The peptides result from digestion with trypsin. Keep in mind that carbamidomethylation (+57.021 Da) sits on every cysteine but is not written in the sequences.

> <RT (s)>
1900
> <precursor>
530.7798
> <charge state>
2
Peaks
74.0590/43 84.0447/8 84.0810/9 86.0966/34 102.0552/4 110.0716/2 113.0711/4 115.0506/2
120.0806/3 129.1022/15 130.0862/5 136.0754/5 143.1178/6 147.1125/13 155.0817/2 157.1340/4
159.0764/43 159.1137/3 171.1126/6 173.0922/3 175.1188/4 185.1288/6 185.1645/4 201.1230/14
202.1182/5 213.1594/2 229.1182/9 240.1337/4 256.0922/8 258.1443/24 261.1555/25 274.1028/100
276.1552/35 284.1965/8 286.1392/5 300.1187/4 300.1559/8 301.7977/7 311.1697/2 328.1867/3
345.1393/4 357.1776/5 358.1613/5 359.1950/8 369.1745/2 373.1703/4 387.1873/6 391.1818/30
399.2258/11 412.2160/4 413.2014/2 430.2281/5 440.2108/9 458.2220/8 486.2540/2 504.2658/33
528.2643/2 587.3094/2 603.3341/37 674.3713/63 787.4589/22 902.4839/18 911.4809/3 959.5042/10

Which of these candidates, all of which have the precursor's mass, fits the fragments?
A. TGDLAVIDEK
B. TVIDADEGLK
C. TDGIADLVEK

The answer is A.

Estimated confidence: high
Marked peaks: 274.1028 b3; 674.3713 y6; 74.0590 a1; 159.0764 b2; 603.3341 y5; 276.1552 y2; 86.0966 L/I immonium; 504.2658 y4; 391.1818 y3; 258.1443 y2-H2O; 787.4589 y7; 902.4839 y8; 129.1022 y1-H2O; 201.1230 int. DL-CO; 147.1125 y1; 399.2258 int. DLAV; 959.5042 y9; 84.0810 K-NH3 immonium; 440.2108 b5-H2O; 229.1182 int. DL; 300.1559 int. DLA; 458.2220 b5; 84.0447 E-H2O immonium; 359.1950 a4; 284.1965 int. LAV; 256.0922 b3-H2O; 143.1178 int. AV-CO; 171.1126 int. AV; 185.1288 int. LA; 387.1873 b4; 130.0862 y1-NH3; 357.1776 int. GDLA; 286.1392 int. GDL; 430.2281 a5; 358.1613 int. IDE; 373.1703 y3-H2O; 157.1340 int. LA-CO; 102.0552 E immonium; 185.1645 int. VI-CO; 328.1867 int. VID; 369.1745 b4-H2O; 213.1594 int. VI; 486.2540 y4-H2O